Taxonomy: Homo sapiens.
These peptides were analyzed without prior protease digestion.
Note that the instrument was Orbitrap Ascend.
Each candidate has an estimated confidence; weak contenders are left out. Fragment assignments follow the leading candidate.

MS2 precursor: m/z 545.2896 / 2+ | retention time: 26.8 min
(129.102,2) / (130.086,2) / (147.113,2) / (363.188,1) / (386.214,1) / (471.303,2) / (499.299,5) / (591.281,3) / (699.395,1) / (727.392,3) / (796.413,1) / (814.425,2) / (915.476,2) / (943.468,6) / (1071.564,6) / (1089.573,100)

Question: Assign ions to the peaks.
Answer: 129.102 y1-H2O | 130.086 y1-NH3 | 147.113 y1 | 363.188 y3 | 386.214 b3 | 471.303 a4 | 499.299 b4 | 591.281 y5 | 699.395 a6 | 727.392 b6 | 796.413 b7-H2O | 814.425 b7 | 915.476 a8 | 943.468 b8 | 1089.573 parent

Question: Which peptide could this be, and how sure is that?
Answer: RTQIPMSEK
Posterior probability: 99%
Next best: nothing close

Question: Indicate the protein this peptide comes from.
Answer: Ras association domain-containing protein 6 (RASSF6, Q6ZTQ3), residues 146 to 154.

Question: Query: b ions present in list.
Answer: b3, b4, b6, b7 and b8.